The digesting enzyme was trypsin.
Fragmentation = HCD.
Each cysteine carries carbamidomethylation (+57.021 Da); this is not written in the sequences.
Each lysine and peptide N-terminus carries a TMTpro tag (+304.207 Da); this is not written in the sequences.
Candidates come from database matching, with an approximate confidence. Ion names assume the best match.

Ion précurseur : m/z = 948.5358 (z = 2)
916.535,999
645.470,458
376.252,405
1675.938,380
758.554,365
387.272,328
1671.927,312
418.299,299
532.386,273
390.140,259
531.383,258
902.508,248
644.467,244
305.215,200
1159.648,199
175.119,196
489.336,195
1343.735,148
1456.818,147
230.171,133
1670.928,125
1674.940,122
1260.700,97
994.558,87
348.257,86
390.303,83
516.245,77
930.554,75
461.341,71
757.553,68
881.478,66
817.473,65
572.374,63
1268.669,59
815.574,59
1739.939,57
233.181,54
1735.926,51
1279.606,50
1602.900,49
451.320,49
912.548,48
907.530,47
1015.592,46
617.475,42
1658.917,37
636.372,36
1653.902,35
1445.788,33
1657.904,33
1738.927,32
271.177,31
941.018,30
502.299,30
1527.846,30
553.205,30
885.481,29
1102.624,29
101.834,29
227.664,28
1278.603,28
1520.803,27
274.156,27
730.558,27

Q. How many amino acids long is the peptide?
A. 15 amino acid residues.

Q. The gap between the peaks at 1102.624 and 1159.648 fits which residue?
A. It works out to 57.024, which fits glycine (G) (residue mass 57.021).

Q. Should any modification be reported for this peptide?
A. Yes; oxidation on M3.

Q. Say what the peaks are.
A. 175.119 is y1 | 387.272 is y3 | 502.299 is y4 | 902.508 is y8 | 1015.592 is y9 | 1102.624 is y10 | 1159.648 is y11 | 1260.700 is y12 | 1520.803 is y14 | 376.252 is b1 | 489.336 is b2 | 636.372 is b3 | 881.478 is b6 | 994.558 is b7 | 271.177 is y2-NH3 | 885.481 is y8-NH3 | 1343.735 is y13-CH4SO | 1456.818 is y14-CH4SO | 572.374 is b3-CH4SO | 817.473 is b6-CH4SO | 930.554 is b7-CH4SO | 1445.788 is b12-CH4SO | 348.257 is a1 | 461.341 is a2 | 916.535 is p-CH4SO²⁺ | 516.245 is PGFVD internal | 305.215 is tag ion

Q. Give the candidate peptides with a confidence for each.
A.
1. ALM(ox)TGSLPGFVDVIR	99%

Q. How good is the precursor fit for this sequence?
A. The mass error is +3.1 ppm, as the calculated m/z is 948.5328.

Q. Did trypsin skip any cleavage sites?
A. Missed sites: 0.

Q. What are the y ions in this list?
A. y1, y3, y4, y8, y9, y10, y11, y12 and y14.